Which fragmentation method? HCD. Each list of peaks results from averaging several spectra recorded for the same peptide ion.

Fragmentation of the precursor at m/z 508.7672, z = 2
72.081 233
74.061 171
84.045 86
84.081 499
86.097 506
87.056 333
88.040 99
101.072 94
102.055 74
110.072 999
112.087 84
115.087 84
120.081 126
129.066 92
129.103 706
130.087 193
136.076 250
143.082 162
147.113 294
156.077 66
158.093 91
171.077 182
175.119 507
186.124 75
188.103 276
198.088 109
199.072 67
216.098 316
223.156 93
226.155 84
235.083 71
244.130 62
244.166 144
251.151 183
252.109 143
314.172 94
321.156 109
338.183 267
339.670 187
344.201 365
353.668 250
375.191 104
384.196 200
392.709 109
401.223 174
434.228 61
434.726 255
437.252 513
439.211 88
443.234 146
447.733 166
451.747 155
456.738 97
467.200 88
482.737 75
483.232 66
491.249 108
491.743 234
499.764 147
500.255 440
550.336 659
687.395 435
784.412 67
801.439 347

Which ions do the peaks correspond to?
175.119  y1 +R
338.183  y2 +Y
437.252  y3 +V
550.336  y4 +L
687.395  y5 +H
344.201  y5^2
801.439  y6 +N
401.223  y6^2
451.747  y7^2 +T
216.098  b2 +NT
467.200  b4 +NH
158.093  y1-NH3
321.156  y2-NH3
784.412  y6-NH3
392.709  y6-NH3^2
443.234  y7-NH3^2
198.088  b2-H2O
199.072  b2-NH3
87.056  a1
188.103  a2
439.211  a4
499.764  precursor-H2O^2
500.255  precursor-NH3^2
223.156  int HL-CO
251.151  int HL
252.109  int NH
72.081  Imm-V
74.061  Imm-T
86.097  Imm-L/I
110.072  Imm-H
112.087  Imm-R-NH3
136.076  Imm-Y

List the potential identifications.
NTNHLVYR
Conf.: high

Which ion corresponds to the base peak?
m/z 110.072 corresponds to Imm-H, i.e. the immonium ion of histidine.

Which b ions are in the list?
b2 and b4.